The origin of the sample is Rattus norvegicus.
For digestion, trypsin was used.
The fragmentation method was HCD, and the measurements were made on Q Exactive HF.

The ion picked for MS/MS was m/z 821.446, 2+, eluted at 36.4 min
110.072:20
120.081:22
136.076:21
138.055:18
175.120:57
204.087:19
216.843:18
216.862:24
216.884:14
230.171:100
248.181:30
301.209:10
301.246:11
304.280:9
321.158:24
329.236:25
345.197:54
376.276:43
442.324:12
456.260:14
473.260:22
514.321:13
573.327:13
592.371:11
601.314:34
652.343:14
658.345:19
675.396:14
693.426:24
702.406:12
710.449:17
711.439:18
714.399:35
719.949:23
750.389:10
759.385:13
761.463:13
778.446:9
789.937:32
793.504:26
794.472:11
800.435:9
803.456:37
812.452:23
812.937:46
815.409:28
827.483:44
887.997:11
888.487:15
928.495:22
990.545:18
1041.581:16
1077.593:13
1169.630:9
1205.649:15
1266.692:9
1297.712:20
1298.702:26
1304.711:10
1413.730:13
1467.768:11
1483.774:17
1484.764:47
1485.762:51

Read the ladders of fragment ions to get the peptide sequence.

From precursor m/z 821.446 and charge 2+, the neutral mass comes to 1640.877 Da.

The y series goes from the C-terminus, and its starting value is water plus a proton (19.018):
y1 175.120: +156.102 = R
y(n) 652.343: +477.223 = a gap, left open
y(n) 815.409: +163.066 = Y
y(n) 928.495: +113.086 = L/I
y(n) 1041.581: +113.086 = L/I
y(n) 1169.630: +128.049 = Q
Spacing between the final y ion and MH+: 472.25 = a gap that could be D + Q, or E + N, or G + W, after taking off the terminal +229.16

b ladder (N-terminus first), start = proton (1.007):
b1 345.197: +344.190 = D with the terminal +229.16
b2 473.260: +128.063 = Q
b3 601.314: +128.054 = Q
b4 714.399: +113.085 = L/I
b5 827.483: +113.084 = L/I
b6 990.545: +163.062 = Y
b7 1077.593: +87.048 = S
b(n) 1205.649: +128.056 = a gap that could be Q, or A + G
b(n) 1304.711: +99.062 = V
b(n) 1467.768: +163.057 = Y
How far from the last b ion to MH+ minus water? 156.11 = R

From these steps alone: [TMT6plex]-DQQLLYS[128.056 Da]VYR. Read L as L or I.

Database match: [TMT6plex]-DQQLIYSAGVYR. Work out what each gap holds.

128.056: AG, 128.059 by calculation
Total: 1640.873 Da calculated, 1640.877 Da from the precursor.

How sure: 0.99
Peak identities: immonium Y at 136.08 | y1 at 175.12 | tag ion at 230.17 | y2-NH3 at 321.16 | b1 at 345.20 | b2 at 473.26 | a3 at 573.33 | b3 at 601.31 | y6 at 652.34 | b4 at 714.40 | p-H2O(2+) at 812.45 | p-NH3(2+) at 812.94 | y7 at 815.41 | b5 at 827.48 | y8 at 928.50 | b6 at 990.55 | y9 at 1041.58 | b7 at 1077.59 | y10 at 1169.63 | b9 at 1205.65 | y11 at 1297.71 | b10 at 1304.71 | b11 at 1467.77